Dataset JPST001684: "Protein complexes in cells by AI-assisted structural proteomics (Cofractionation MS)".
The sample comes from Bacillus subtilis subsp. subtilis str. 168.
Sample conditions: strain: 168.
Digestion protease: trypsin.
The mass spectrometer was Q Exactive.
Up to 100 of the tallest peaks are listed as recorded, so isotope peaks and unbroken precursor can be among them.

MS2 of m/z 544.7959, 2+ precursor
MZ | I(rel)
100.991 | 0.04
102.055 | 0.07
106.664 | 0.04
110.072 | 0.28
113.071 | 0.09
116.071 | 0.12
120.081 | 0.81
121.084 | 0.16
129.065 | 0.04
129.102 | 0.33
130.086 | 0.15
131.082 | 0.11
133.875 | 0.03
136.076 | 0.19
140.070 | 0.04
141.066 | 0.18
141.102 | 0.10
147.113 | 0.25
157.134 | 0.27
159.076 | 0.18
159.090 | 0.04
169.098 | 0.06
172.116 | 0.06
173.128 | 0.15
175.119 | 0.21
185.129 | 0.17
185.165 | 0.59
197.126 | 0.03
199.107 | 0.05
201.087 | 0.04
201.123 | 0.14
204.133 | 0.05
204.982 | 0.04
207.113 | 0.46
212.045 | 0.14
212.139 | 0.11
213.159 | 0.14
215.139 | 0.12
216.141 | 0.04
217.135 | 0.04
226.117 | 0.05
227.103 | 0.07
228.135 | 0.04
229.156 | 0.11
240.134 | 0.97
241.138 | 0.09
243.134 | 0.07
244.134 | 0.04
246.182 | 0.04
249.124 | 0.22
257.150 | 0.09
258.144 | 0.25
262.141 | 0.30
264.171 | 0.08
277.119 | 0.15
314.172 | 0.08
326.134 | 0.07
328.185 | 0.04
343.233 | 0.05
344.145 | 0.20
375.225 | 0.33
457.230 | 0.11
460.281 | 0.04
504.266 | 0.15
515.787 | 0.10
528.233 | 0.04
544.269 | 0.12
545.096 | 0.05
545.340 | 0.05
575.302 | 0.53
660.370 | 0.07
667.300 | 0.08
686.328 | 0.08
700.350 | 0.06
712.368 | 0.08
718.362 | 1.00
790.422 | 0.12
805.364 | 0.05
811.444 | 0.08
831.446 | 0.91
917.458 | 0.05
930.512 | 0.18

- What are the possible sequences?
  GTVIE(+14.02)AELDK
Posterior probability: 90%

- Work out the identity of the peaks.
  Imm-E: 102.055
y1-18: 129.102
y1-17: 130.086
a2: 131.082
b2-18: 141.066
y1: 147.113
b2: 159.076
int TV-28: 173.128
int VI-28: 185.165
int AE: 201.087
int TV: 201.123
int VI: 213.159
int EL-28: 215.139
int EL-28+i: 216.141
int IE(+14.02)-28: 229.156
b3-18: 240.134
b3-18+i: 241.138
int EL: 243.134
y2-18: 244.134
int IE(+14.02): 257.150
b3: 258.144
y2: 262.141
int AEL: 314.172
int E(+14.02)AE-18: 326.134
int IE(+14.02)A: 328.185
int E(+14.02)AE: 344.145
y3: 375.225
int IE(+14.02)AE: 457.230
y4: 504.266
y5: 575.302
y6-18: 700.350
y6: 718.362
y7: 831.446
y8: 930.512

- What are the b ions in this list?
  b2 and b3.

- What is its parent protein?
  Translation initiation factor IF-2 (infB, P17889), residues 395 to 404.

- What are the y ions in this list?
  y1, y2, y3, y4, y5, y6, y7 and y8.